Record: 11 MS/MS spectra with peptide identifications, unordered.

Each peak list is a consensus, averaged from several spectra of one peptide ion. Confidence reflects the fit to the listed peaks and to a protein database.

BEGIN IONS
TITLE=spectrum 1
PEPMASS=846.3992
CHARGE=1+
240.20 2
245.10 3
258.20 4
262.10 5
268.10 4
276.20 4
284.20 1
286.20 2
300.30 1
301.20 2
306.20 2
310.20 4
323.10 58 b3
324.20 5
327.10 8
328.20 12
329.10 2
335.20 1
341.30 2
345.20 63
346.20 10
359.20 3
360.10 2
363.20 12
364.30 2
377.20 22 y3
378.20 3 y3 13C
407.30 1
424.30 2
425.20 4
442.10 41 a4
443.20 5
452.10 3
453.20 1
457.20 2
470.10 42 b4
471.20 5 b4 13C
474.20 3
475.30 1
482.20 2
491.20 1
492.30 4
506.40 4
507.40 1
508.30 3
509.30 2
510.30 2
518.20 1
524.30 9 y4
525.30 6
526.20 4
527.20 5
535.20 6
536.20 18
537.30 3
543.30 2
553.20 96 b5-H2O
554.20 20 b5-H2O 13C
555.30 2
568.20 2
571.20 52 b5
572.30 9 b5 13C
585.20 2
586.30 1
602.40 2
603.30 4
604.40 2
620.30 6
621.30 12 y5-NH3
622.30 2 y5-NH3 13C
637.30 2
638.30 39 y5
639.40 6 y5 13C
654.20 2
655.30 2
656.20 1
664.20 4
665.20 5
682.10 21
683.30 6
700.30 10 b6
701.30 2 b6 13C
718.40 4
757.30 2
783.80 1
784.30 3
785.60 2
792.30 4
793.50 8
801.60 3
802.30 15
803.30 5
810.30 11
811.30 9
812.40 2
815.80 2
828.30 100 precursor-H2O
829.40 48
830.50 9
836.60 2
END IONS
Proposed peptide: Q(pyro)PNFTEK
Estimated probability: 99%
Protein match: Pyruvate dehydrogenase E1 component (aceE, P0AFG8)
Protein's organism: Escherichia coli

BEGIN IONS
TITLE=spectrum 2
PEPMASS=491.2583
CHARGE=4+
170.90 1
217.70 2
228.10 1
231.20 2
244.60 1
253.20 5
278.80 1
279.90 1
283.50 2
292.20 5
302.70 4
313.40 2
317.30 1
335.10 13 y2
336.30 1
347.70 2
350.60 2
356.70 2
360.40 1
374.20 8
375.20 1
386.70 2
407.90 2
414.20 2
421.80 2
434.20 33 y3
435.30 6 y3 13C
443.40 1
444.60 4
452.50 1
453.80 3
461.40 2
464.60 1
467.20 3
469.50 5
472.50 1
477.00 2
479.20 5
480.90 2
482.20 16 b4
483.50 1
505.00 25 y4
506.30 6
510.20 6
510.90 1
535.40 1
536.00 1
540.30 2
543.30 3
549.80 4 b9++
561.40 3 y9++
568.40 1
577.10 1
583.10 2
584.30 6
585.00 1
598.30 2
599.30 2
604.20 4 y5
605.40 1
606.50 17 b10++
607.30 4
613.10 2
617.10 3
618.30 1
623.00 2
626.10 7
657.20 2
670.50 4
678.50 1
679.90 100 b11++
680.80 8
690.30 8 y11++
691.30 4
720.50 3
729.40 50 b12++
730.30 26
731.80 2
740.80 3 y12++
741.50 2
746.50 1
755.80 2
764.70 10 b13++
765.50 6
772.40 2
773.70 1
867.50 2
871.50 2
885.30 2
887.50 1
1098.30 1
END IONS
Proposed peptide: REPVTEEEKLFVAVC(cam)R
Estimated probability: 99%
Protein match: Macrodomain Ori protein (maoP, P0ADN2)
Protein's organism: Escherichia coli

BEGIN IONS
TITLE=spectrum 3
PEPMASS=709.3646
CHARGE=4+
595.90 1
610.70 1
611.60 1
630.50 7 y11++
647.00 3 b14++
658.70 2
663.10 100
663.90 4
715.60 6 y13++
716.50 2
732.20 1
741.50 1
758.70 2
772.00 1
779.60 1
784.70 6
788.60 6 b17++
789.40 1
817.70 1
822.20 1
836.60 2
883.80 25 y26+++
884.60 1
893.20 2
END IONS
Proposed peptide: SVPSIEAGNAASHAIGLGQMNLHGYLAR
Estimated probability: 90%
Protein match: Ribonucleoside-diphosphate reductase 2 subunit alpha (nrdE, P39452)
Protein's organism: Escherichia coli

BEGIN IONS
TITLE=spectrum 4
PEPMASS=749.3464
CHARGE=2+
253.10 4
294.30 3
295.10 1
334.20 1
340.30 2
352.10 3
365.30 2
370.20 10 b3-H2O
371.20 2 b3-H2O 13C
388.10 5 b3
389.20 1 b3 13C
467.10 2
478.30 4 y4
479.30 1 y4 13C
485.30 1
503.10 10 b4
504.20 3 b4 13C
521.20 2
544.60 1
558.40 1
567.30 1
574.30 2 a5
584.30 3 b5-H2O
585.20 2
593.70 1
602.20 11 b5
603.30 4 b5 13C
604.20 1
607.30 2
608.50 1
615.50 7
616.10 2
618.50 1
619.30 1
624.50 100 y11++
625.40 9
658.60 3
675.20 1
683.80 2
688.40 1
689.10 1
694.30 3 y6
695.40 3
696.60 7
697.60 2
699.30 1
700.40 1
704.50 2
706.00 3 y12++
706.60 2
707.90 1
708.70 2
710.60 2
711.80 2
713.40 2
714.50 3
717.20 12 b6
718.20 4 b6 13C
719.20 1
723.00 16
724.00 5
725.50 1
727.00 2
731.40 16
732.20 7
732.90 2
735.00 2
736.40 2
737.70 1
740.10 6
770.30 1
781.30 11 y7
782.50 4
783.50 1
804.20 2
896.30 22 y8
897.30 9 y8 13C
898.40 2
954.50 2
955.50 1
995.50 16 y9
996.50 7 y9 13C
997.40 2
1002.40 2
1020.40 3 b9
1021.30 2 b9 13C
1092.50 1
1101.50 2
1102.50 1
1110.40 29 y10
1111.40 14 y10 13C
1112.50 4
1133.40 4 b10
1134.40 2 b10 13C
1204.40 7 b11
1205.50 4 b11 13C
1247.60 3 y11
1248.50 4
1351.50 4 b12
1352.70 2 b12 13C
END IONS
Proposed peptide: SYHDVDSSELAFK
Estimated probability: 99%
Protein match: Elongation factor G (fusA, P0A6M8)
Protein's organism: Escherichia coli

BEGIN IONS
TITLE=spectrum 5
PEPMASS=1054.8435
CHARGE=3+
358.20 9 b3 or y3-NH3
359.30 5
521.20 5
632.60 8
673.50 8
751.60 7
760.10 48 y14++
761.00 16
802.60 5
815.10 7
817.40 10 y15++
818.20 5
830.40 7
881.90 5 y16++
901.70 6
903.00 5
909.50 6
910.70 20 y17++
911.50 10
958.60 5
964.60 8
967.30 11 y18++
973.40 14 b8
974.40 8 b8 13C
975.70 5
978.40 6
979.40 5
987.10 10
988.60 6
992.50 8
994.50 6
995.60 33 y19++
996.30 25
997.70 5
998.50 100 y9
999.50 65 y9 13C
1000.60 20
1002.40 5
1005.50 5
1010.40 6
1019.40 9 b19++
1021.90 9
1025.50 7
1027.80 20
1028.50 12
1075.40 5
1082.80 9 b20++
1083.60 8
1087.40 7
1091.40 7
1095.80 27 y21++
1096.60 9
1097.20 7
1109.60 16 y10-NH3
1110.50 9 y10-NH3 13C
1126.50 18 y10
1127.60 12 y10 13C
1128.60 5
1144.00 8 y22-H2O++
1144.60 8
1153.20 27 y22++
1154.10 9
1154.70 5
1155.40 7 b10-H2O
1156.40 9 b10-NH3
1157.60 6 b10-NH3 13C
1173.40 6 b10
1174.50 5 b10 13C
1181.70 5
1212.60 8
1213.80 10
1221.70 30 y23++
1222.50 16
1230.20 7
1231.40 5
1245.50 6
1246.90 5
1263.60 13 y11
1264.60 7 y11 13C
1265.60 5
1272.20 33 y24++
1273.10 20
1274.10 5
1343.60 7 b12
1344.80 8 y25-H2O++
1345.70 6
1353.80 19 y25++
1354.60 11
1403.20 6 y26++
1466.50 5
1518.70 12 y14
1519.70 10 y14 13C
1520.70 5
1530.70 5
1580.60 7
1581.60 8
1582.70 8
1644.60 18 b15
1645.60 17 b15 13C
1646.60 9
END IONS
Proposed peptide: Q(pyro)VM(ox)VYTHDSIGLGEDGPTHQPVEQVASLR
Estimated probability: 99%
Protein match: Transketolase 1 (tktA, P27302)
Protein's organism: Escherichia coli

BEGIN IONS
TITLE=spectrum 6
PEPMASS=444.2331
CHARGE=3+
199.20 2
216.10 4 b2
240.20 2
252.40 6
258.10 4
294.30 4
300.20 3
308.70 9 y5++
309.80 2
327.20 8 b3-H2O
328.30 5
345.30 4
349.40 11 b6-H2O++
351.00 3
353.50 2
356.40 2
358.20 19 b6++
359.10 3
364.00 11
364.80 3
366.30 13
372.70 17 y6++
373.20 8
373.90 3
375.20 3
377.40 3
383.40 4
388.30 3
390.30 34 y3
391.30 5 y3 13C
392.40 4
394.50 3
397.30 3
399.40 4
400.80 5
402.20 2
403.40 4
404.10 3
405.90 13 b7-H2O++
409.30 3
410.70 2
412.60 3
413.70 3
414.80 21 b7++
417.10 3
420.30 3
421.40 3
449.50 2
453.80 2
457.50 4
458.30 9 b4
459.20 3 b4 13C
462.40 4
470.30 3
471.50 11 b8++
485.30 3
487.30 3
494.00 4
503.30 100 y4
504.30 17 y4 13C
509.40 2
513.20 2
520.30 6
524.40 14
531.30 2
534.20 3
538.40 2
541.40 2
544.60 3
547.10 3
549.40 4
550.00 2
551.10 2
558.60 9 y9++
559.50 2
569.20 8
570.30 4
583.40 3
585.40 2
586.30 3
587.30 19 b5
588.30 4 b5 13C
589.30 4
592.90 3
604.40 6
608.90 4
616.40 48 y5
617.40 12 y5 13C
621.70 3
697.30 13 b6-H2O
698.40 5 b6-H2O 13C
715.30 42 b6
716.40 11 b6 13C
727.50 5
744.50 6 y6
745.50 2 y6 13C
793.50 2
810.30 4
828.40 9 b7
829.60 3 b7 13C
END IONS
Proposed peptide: NTELEQLINEK
Estimated probability: 99%
Protein match: GTP cyclohydrolase 1 type 2 homolog (ybgI, P0AFP6)
Protein's organism: Escherichia coli

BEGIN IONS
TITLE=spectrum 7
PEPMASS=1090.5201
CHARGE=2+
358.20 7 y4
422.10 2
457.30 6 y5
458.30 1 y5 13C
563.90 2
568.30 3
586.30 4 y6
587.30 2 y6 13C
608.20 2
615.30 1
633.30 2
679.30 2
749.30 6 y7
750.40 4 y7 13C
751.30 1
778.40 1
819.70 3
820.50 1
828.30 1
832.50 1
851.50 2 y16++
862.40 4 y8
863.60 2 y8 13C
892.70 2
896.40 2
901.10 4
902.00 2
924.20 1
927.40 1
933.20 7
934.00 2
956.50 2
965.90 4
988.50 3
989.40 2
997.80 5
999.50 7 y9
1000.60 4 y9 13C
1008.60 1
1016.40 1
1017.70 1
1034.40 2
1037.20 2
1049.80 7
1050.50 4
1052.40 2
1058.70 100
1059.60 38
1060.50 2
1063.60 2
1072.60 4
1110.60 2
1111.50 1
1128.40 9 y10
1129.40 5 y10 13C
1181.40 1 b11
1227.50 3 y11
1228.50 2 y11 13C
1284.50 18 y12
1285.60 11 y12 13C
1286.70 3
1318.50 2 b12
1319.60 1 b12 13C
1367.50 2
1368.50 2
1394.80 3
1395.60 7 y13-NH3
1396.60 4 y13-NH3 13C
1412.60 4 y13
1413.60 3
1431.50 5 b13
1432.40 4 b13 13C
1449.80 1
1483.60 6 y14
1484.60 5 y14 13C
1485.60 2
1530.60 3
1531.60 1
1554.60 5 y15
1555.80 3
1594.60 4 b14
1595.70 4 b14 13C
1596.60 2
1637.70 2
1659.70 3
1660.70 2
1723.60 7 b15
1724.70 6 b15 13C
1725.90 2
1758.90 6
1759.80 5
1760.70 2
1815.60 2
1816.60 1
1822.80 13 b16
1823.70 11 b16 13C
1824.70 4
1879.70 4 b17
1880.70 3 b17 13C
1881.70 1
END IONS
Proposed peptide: SVEYM(ox)AAQGVEHLYEVGPGK
Estimated probability: 99%
Protein match: Malonyl CoA-acyl carrier protein transacylase (fabD, P0AAI9)
Protein's organism: Escherichia coli

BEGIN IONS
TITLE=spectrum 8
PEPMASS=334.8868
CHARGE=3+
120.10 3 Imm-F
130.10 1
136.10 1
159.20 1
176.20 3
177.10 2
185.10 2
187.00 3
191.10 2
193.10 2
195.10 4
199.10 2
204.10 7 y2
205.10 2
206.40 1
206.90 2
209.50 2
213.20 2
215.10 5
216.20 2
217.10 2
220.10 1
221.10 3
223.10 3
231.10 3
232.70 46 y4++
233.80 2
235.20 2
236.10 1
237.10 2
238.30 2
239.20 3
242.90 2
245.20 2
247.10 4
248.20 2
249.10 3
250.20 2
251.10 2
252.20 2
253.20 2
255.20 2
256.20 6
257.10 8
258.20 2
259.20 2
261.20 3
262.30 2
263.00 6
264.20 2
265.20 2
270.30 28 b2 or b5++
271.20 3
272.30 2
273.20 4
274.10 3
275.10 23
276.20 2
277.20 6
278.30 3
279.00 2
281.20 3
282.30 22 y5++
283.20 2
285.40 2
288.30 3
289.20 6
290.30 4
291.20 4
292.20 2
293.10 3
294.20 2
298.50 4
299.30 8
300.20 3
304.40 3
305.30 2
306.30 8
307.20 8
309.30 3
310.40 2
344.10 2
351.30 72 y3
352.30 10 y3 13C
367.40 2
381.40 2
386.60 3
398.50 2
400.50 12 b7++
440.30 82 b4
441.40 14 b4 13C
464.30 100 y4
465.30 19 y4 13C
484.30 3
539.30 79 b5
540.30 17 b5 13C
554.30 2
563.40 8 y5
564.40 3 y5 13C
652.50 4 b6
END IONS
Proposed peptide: RIGLVLFGK
Estimated probability: 98%
Protein match: Bifunctional aspartokinase/homoserine dehydrogenase 2 (metL, P00562)
Protein's organism: Escherichia coli

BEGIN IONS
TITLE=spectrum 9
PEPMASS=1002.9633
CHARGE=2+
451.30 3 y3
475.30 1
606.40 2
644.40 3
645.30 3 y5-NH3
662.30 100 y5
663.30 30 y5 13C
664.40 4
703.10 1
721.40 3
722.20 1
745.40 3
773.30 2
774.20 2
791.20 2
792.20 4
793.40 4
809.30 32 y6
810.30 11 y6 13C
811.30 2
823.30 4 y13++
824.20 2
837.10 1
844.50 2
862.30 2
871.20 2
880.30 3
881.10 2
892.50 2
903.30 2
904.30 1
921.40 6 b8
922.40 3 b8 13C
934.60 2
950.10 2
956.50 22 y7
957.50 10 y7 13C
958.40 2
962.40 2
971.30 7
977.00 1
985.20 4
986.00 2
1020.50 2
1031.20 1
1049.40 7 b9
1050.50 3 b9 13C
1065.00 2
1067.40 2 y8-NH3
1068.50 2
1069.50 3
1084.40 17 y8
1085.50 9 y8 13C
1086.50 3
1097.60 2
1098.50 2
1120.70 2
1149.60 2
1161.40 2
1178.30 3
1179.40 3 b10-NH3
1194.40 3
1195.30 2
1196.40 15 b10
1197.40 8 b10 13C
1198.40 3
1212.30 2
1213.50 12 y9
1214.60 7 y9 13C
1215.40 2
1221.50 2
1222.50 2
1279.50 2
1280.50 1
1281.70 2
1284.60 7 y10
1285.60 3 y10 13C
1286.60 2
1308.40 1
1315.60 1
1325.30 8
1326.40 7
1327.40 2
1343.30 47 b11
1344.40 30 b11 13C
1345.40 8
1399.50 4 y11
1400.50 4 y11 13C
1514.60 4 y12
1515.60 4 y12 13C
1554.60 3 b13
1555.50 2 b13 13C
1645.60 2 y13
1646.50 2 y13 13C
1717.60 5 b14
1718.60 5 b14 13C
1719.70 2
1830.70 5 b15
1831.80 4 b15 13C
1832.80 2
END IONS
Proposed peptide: VFIMDDAEQFM(ox)PNYLR
Estimated probability: 99%
Protein match: Chaperone protein HtpG (htpG, P0A6Z3)
Protein's organism: Escherichia coli

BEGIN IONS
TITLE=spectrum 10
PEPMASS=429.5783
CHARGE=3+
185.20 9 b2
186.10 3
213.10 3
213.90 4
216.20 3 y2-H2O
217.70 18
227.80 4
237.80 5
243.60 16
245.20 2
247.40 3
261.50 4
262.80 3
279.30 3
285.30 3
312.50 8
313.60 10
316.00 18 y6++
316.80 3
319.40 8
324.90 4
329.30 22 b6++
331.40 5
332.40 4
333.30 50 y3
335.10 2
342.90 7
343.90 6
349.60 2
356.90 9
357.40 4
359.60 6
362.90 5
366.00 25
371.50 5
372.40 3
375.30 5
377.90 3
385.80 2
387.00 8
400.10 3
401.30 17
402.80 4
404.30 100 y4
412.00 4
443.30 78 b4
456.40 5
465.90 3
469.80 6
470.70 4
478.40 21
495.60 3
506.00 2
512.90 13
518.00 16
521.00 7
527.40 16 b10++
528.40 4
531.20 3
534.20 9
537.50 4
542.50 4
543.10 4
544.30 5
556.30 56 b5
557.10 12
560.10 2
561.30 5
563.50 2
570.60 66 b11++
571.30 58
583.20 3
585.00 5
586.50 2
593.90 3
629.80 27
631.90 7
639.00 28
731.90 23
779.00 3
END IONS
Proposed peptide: SPEEITLLAVSK
Estimated probability: 85%
Protein match: Pyridoxal phosphate homeostasis protein (yggS, P67080)
Protein's organism: Escherichia coli

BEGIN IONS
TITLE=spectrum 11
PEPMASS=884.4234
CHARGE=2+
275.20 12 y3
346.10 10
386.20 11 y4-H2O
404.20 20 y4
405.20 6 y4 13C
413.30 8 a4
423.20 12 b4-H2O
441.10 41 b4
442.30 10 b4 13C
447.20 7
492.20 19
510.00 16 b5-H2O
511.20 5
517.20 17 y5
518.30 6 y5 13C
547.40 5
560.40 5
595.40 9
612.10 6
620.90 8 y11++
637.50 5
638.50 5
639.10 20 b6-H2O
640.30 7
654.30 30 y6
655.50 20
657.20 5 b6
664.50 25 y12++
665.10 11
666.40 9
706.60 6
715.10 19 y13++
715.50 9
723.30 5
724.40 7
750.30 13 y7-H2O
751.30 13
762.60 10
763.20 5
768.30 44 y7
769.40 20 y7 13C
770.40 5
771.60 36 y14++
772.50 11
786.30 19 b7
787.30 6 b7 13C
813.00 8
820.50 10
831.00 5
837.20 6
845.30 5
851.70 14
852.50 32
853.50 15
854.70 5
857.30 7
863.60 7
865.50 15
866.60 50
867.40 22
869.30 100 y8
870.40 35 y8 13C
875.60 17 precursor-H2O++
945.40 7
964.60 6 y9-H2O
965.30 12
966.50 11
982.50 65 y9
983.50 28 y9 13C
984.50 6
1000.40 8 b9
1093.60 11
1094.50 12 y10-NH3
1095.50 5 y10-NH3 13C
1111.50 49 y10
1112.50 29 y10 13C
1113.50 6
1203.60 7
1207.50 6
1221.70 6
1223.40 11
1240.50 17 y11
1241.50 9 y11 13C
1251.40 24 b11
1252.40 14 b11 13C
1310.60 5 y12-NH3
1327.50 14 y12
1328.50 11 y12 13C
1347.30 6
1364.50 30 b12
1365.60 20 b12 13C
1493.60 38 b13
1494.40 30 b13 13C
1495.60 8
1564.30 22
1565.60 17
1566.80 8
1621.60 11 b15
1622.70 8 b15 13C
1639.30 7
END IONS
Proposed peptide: Q(pyro)DLTSEEITNHIEAGK
Estimated probability: 99%
Protein match: Recombination-associated protein RdgC (rdgC, P36767)
Protein's organism: Escherichia coli

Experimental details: The sample was taken from Escherichia coli. Tandem mass spectra were obtained by CID. Fragment m/z values are accurate only to about 0.5.